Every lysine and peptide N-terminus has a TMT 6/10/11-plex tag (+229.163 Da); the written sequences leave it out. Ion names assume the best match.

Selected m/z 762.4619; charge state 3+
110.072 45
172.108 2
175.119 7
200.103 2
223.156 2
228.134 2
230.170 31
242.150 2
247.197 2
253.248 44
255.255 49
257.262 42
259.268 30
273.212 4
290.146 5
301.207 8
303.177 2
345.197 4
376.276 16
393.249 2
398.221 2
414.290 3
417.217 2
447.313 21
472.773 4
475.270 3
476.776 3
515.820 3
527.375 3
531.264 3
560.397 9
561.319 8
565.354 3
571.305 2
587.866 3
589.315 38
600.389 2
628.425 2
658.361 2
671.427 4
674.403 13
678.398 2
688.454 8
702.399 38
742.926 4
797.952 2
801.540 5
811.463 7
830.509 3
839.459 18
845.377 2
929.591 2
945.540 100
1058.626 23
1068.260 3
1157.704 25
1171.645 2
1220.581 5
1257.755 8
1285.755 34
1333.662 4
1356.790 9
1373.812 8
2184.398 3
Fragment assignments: 230.170: intact tag | 345.197: b1 | 376.276: y1 | 447.313: y2 | 560.397: y3 | 671.427: y4-NH3 | 688.454: y4 | 742.926: b9 2+ | 801.540: y5 | 830.509: b3 | 929.591: y6 | 945.540: b4 | 1058.626: b5 | 1257.755: a7 | 1285.755: b7 | 1356.790: b8
Best candidate: DKQDIVQAQLQLAK - 0.99
Modifications: only the fixed ones
Chemical formula: C93[13C]12H180N23[15N]3O29
Monoisotopic mass: 2284.3723 Da
Precursor error: -3.7 ppm
Matched intensity: 38%
Bonds covered: 11 of 13
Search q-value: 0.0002
Measured neutral mass: 2284.364 Da

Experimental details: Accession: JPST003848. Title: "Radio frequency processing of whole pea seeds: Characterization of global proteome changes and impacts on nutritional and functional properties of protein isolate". Sampled organism(s): Lathyrus oleraceus subsp. oleraceus. Recorded for this sample: material: seed protein isolate. The digestion used trypsin. MS instrument: Q Exactive.